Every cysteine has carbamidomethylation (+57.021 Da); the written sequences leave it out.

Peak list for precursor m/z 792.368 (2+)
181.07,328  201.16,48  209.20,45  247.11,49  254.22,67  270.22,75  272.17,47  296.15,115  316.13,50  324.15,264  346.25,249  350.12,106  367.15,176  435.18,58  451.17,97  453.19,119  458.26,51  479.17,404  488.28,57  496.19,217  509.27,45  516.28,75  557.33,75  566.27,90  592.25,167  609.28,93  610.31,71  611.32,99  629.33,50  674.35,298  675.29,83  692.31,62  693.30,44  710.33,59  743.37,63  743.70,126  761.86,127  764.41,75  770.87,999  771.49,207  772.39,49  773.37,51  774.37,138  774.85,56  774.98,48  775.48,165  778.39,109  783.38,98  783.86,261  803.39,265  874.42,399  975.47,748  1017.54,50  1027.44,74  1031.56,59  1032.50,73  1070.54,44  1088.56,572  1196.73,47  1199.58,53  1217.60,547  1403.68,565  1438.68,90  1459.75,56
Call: [Carbamyl]-HWELTAEGEEIAR
Assignment confidence: 99%
Monoisotopic mass: 1582.7376 Da; Intensity explained: 47%; Protein: Phenylalanine--tRNA ligase alpha subunit (FARSA, Q9Y285); Position in protein: 60-72; Taxon: Homo sapiens; Measured neutral mass: 1582.721 Da; Stretches of unproven order: G8-E9, E10-R13
Peak identities: {"488.28": "y4", "674.35": "y6", "803.39": "y7", "874.42": "y8", "975.47": "y9", "1088.56": "y10", "1217.60": "y11", "1403.68": "y12", "181.07": "b1", "367.15": "b2", "496.19": "b3", "609.28": "b4", "710.33": "b5", "1070.54": "y10-H2O", "1199.58": "y11-H2O", "692.31": "b5-H2O", "783.86": "precursor-NH3^2", "316.13": "WE internal"}

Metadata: The sample comes from Homo sapiens. Recorded for this sample: strain: BT-474; material: cultured breast cancer cells; extract: full proteome, hydrophilic strong anion exchange fractionation; fraction: 24. The proteins underwent trypsin digestion. Note that fragmentation was by HCD.